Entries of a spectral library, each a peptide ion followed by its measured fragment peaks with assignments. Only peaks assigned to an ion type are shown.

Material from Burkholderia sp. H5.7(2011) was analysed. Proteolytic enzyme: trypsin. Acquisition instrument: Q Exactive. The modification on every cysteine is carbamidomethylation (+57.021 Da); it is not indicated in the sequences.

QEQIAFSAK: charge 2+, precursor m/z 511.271
84.045  37 [immonium E-H2O]
84.081  26 [immonium K-NH3]
86.097  100 [immonium L/I]
101.072  49 [a1]
120.081  17 [immonium F]
129.103  44 [y1-H2O]
130.087  22 [y1-NH3]
147.113  41 [y1]
218.151  24 [y2]
230.114  12 [a2]
240.098  21 [b2-H2O]
241.082  22 [b2-NH3]
258.109  16 [b2]
305.184  37 [y3]
306.145  6 [internal AFS]
368.155  12 [b3-H2O]
369.141  55 [b3-NH3]
373.715  11 [y7-H2O^2+]
452.251  36 [y4]
481.239  12 [b4-H2O]
482.227  6 [b4-NH3]
502.261  64 [parent-H2O^2+]
523.288  79 [y5]
552.276  14 [b5-H2O]
636.375  34 [y6]
699.347  9 [b6-H2O]
747.410  15 [y7-NH3]
764.432  18 [y7]
Match confidence: 0.99

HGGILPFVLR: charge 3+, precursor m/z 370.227
86.097  91 [immonium L/I]
110.071  24 [immonium H]
120.081  4 [immonium F]
175.119  29 [y1]
195.088  18 [b2]
217.134  17 [internal PF-CO]
234.099  4 [b3-H2O]
245.129  14 [internal PF]
252.109  37 [b3]
271.177  12 [y2-NH3]
288.203  22 [y2]
316.200  27 [y5^2+]
337.198  42 [a4]
344.199  5 [internal PFV]
365.194  100 [b4]
387.272  53 [y3]
450.283  15 [a5]
478.278  58 [b5]
534.341  82 [y4]
631.393  75 [y5]
Match confidence: 0.99

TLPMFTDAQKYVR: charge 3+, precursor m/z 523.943
120.081  21 [immonium F]
136.076  10 [immonium Y]
175.119  17 [y1]
187.144  100 [a2]
197.129  3 [b2-H2O]
201.106  43 [internal PM-CO]
215.140  17 [b2]
221.128  5 [internal FT-CO]
229.100  29 [internal PM]
249.123  3 [internal FT]
251.122  11 [internal MF-CO]
274.188  5 [y2]
279.117  5 [internal MF]
376.168  6 [internal PMF]
382.725  8 [y6^2+]
437.251  17 [y3]
440.239  5 [y7^2+]
452.565  22 [y11^3+]
490.764  14 [y8^2+]
555.295  4 [y9-H2O^2+]
555.782  4 [y9-NH3^2+]
564.296  43 [y9^2+]
592.244  8 [internal PMFTD]
620.815  4 [y10-H2O^2+]
621.308  3 [y10-NH3^2+]
629.816  31 [y10^2+]
678.344  21 [y11^2+]
693.405  9 [y5]
764.443  18 [y6]
879.470  19 [y7]
980.518  24 [y8]
1127.587  28 [y9]
1258.626  8 [y10]
Match confidence: 0.99